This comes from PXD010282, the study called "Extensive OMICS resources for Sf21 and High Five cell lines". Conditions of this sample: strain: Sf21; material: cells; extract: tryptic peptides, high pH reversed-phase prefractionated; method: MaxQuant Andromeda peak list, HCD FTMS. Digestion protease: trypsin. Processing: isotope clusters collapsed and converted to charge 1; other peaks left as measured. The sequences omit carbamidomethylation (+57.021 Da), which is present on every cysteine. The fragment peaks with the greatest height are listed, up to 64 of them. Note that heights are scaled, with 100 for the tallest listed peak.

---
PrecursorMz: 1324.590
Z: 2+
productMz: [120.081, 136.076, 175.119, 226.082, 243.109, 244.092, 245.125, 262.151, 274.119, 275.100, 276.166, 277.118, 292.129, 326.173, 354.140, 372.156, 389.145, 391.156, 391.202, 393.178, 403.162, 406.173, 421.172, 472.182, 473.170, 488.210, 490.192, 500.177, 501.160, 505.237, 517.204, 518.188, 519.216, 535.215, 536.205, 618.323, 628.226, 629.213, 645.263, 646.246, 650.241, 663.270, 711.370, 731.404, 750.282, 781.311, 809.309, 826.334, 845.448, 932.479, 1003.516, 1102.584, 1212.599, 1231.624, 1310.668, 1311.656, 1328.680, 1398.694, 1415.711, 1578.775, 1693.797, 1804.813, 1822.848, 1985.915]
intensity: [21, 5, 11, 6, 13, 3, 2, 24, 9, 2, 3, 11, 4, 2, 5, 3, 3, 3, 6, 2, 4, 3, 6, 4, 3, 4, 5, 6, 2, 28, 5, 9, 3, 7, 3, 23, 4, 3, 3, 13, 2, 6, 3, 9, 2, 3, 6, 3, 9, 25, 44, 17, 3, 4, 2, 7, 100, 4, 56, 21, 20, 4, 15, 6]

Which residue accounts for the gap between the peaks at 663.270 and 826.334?
The observed gap, 163.064, agrees with the residue mass of tyrosine (Y), 163.063.

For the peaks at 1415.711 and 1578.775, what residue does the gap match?
The spacing comes out at 163.064. That corresponds to tyrosine (Y), residue mass 163.063.

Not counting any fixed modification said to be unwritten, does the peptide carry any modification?
None to report.

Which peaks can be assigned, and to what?
175.119 = y1 +R, 262.151 = y2 +S, 505.237 = y4 +NE, 618.323 = y5 +I, 731.404 = y6 +I, 845.448 = y7 +N, 932.479 = y8 +S, 1003.516 = y9 +A, 1102.584 = y10 +V, 1231.624 = y11 +E, 1328.680 = y12 +P, 1415.711 = y13 +S, 1578.775 = y14 +Y, 1693.797 = y15 +D, 1822.848 = y16 +E, 1985.915 = y17 +Y, 292.129 = b3 +GSF, 421.172 = b4 +E, 535.215 = b5 +N, 663.270 = b6 +Q, 826.334 = b7 +Y, 245.125 = y2-NH3, 488.210 = y4-NH3, 1310.668 = y12-H2O, 1311.656 = y12-NH3, 1398.694 = y13-NH3, 274.119 = b3-H2O, 403.162 = b4-H2O, 517.204 = b5-H2O, 518.188 = b5-NH3, 645.263 = b6-H2O, 646.246 = b6-NH3, 809.309 = b7-NH3, 393.178 = a4, 226.082 = internal-EN-H2O, 243.109 = internal-NQ, 244.092 = internal-EN, 277.118 = internal-FE, 326.173 = internal-PEV, 406.173 = internal-NQY, 519.216 = internal-FENQ, 120.081 = imm. F, 136.076 = imm. Y

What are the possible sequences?
GSFENQYEDYSPEVASNIINESR [confident, 99%]

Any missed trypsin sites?
None were missed.

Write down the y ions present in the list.
y1, y2, y4, y5, y6, y7, y8, y9, y10, y11, y12, y13, y14, y15, y16 and y17.

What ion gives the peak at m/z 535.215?
Peak m/z 535.215 -> b5: the first 5 residues (GSFEN), charge 1+.